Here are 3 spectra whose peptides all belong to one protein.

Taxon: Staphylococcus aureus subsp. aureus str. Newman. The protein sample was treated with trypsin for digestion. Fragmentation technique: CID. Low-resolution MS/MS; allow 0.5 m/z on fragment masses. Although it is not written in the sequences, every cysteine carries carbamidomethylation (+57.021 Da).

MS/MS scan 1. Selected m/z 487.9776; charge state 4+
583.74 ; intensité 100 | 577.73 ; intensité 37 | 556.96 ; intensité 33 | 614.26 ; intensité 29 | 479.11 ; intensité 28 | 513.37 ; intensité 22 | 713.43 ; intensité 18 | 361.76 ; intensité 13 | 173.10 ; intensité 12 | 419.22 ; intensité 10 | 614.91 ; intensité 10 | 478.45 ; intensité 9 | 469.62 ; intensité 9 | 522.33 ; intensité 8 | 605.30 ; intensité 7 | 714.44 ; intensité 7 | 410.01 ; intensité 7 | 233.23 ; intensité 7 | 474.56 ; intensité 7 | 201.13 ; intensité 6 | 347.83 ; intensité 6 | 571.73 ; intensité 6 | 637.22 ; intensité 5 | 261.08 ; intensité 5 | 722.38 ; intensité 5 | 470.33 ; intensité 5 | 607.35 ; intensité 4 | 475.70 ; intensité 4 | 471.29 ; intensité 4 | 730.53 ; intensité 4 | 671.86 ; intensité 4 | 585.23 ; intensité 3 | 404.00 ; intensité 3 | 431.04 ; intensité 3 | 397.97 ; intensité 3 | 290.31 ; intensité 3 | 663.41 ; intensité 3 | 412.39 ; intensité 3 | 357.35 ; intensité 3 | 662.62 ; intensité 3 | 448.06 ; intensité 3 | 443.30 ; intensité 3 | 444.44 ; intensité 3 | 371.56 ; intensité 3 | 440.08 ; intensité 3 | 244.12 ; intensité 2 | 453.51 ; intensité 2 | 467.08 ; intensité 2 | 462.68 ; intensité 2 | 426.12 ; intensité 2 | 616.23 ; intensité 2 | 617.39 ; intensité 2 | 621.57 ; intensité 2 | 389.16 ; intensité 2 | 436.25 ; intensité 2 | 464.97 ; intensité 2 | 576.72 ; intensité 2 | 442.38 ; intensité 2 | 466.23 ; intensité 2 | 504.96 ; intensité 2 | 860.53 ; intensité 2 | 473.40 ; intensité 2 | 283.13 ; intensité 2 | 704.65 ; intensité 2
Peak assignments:
419.22 y3 +PFR
469.62 y7^2+
513.37 y8^2+ +S
556.96 y9^2+ +S
614.26 y10^2+ +D
671.86 y11^2+ +D
583.74 y14^3+ +KDY
201.13 b2 +SI
607.35 b5 +KDY
722.38 b6 +D
361.76 b6^2+
462.68 b8^2+ +DS
577.73 y14-H2O^3+
173.10 a2
Ranked matches:
#1 SIKDYDDSSDEFKPFR (confidence 0.99)

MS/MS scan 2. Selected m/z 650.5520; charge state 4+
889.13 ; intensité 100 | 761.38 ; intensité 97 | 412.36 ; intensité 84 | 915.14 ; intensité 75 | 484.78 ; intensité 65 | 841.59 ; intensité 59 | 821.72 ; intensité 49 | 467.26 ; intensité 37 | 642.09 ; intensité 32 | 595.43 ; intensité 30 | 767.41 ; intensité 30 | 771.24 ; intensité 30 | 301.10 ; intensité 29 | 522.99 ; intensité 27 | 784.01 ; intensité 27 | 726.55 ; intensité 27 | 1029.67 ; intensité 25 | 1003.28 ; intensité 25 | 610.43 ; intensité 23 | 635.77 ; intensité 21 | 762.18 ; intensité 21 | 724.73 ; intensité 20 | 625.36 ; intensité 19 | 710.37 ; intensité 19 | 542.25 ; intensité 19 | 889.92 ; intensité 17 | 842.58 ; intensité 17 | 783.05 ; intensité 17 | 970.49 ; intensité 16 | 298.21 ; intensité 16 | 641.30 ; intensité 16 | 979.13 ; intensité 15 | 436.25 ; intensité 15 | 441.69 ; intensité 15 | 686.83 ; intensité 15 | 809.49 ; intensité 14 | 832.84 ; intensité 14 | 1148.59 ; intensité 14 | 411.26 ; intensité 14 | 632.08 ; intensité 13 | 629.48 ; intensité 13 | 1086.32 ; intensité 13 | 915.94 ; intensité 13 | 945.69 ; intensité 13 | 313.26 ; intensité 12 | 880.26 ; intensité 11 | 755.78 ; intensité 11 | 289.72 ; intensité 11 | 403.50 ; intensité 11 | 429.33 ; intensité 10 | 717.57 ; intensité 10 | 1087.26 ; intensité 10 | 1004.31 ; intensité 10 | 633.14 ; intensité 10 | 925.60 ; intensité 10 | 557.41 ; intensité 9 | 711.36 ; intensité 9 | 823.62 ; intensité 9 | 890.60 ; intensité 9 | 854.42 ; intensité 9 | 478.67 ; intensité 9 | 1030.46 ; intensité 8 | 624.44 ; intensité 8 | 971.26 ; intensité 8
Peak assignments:
467.26 y3 +YER
595.43 y4 +K
298.21 y4^2+
710.37 y5 +D
412.36 y6^2+ +L
726.55 y11^2+
484.78 y11^3+
784.01 y12^2+ +D
841.59 y13^2+ +D
915.14 y14^2+ +F
979.13 y15^2+ +Q
1029.67 y16^2+ +T
1086.32 y17^2+ +L
767.41 y18^3+ +Q
821.72 y19^3+ +Y
301.10 b2 +HY
429.33 b3 +Q
542.25 b4 +L
771.24 b6 +TQ
783.05 b12^2+
889.13 b14^2+ +PD
945.69 b15^2+ +L
1003.28 b16^2+ +D
717.57 b11^2+ or y11-H2O^2+
711.36 y5 13C
Ranked matches:
#1 HYQLTQFDDERMPDLDKYER (confidence 0.99)

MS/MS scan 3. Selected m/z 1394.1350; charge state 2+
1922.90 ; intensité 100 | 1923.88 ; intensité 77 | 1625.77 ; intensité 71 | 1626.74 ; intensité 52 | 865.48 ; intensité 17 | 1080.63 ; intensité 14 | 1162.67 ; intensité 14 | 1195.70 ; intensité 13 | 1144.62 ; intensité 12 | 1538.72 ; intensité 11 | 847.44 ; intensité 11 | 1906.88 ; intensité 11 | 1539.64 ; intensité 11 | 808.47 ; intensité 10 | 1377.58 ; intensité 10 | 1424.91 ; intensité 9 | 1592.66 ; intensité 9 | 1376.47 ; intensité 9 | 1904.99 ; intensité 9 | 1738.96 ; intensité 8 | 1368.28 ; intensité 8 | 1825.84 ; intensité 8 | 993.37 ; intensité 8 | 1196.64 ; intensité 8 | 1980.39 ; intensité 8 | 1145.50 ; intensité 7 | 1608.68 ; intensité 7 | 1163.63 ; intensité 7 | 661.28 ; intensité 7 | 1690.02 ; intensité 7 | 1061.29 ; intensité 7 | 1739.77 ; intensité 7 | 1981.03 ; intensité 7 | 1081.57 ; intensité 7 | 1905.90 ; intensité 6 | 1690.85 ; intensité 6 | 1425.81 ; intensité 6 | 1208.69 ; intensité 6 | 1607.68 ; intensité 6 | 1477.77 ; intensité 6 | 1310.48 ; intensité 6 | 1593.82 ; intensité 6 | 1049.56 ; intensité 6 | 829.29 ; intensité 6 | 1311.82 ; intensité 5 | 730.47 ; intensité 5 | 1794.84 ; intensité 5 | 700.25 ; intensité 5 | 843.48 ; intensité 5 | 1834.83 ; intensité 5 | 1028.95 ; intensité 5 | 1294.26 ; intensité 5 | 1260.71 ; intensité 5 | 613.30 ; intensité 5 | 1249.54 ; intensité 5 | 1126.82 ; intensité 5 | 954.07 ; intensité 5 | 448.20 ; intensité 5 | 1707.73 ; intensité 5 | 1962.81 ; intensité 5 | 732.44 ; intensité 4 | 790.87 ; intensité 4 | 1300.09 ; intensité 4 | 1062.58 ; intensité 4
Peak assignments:
448.20 y4
661.28 y6 +NV
808.47 y7 +F
1080.63 y10 +SGQ
1195.70 y11 +D
1538.72 y14 +NND
1625.77 y15 +S
1738.96 y16 +I
1825.84 y17 +S
1922.90 y18 +P
865.48 b8
1049.56 b10 +PS
1162.67 b11 +I
1249.54 b12 +S
1477.77 b14 +NN
1592.66 b15 +D
1707.73 b16 +D
1794.84 b17 +S
1062.58 y10-H2O
1607.68 y15-H2O
1608.68 y15-NH3
1904.99 y18-H2O
732.44 b7-H2O
847.44 b8-H2O
1144.62 b11-H2O
1834.83 b18-NH3
1962.81 b19-NH3
1081.57 y10 13C
1145.50 b11-H2O 13C
1163.63 b11 13C
1196.64 y11 13C
1539.64 y14 13C
1593.82 b15 13C
1626.74 y15 13C
1739.77 y16 13C
1923.88 y18 13C
Ranked matches:
#1 ATSLFETDPSISNNDDSGQFNVVDSK (confidence 0.99)

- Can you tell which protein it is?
  N-acetylmuramoyl-L-alanine amidase domain protein (NWMN_2543, A0A0H3KJ61).

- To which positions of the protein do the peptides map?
  ATSLFETDPSISNNDDSGQFNVVDSK (293-318), HYQLTQFDDERMPDLDKYER (465-484), SIKDYDDSSDEFKPFR (485-500).

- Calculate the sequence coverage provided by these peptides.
  62 out of 619 residues (10%).